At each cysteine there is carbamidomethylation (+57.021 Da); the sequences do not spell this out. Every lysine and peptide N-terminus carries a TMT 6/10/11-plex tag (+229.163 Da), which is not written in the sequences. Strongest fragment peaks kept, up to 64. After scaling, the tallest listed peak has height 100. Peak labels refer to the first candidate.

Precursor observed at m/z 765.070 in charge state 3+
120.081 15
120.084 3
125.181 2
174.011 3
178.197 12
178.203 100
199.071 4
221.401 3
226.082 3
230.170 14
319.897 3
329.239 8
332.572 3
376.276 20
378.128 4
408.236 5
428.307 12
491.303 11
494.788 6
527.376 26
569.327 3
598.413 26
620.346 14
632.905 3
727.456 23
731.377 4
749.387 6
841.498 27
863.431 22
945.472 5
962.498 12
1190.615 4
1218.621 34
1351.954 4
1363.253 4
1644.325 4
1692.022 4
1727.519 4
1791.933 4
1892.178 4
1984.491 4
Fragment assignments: y(1) (376.276) | y(2) (491.303) | y(3) (620.346) | y(4) (749.387) | y(5) (863.431) | y(6) (962.498) | y(8) (1190.615) | b(1) (329.239) | b(2) (428.307) | b(3) (527.376) | b(4) (598.413) | b(5) (727.456) | b(6) (841.498) | b(9) (1218.621) | y(4)-H2O (731.377) | y(6)-NH3 (945.472) | int FDD (378.128) | imm F (120.081) | cleaved tag (230.170)
Match: VVVAENFDDIVNEEDK
Probability correct: 0.99
Elemental formula: C95[13C]8H163N21[15N]2O35 | Share of listed intensity explained: 61% | Cleavages seen: 14 of 15 | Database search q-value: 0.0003 | Organism: Mus musculus

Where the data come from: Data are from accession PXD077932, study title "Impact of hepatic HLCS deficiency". Sample from Mus musculus. The sample: run type: fraction series; material: liver; genotype: Hlcs floxed; time: 24 h fasted; tmt mix: eGFP-injected control and iCre-injected Hlcs liver knockout; fraction: 18. For digestion, trypsin was used. Acquisition details: instrument Orbitrap Fusion Lumos, fragmentation HCD.